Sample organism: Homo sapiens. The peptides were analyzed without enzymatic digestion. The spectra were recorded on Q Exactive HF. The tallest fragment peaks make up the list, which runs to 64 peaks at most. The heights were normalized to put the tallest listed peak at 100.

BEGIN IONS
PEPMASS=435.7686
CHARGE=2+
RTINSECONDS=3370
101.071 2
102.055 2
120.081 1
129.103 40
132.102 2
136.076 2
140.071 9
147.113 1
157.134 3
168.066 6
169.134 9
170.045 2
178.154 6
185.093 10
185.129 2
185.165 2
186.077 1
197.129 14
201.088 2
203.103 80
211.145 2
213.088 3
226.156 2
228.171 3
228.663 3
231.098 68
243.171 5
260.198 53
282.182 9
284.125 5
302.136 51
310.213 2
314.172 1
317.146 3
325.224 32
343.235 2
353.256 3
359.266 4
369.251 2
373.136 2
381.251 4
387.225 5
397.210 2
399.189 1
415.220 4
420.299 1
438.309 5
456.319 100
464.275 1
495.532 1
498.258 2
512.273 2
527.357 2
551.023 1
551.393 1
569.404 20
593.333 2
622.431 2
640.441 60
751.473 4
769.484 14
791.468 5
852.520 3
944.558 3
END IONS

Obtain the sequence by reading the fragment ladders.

For the precursor at m/z 435.7686 in charge state 2+, the neutral mass is 869.523 Da.

y ladder as read from the C-terminus, with water plus a proton (19.018) as the base:
y1 132.102: +113.084 = L/I
y2 260.198: +128.096 = K
y3 359.266: +99.068 = V
y4 456.319: +97.053 = P
y5 569.404: +113.085 = L/I
y6 640.441: +71.037 = A
y7 769.484: +129.043 = E
MH+ exceeds the last y ion by 101.05, corresponding to T

b ladder, read from the N-terminal end, beginning with a proton (1.007):
b2 231.098: +230.091 = tentatively E + T, or M + V, order unknown
b3 302.136: +71.038 = A
b4 415.220: +113.084 = L/I
b5 512.273: +97.053 = P
From the last b ion to the whole peptide (MH+, less water): 340.25 = unidentified residues

We match the spectrum to TEALPVKL, calculated mass 869.522 Da. The masses do not tell L from I, so that choice is not read from the ladders.

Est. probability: 0.99
Interpreted peaks: [(456.319, "y4"), (203.103, "a2"), (231.098, "b2"), (640.441, "y6"), (260.198, "y2"), (302.136, "b3"), (325.224, "int. PVK"), (569.404, "y5"), (197.129, "int. PV"), (769.484, "y7"), (282.182, "int. ALP"), (169.134, "int. PV-CO"), (438.309, "y4-H2O"), (243.171, "y2-NH3"), (284.125, "b3-H2O"), (387.225, "a4"), (359.266, "y3"), (415.220, "b4"), (381.251, "int. ALPV"), (751.473, "y7-H2O"), (213.088, "b2-H2O"), (157.134, "int. AL-CO"), (228.171, "int. VK"), (228.663, "y4++"), (132.102, "y1"), (512.273, "b5"), (593.333, "b6-H2O"), (102.055, "immonium E"), (211.145, "int. LP"), (185.129, "int. AL"), (201.088, "int. EA"), (310.213, "int. LPV"), (397.210, "b4-H2O"), (314.172, "int. EAL")]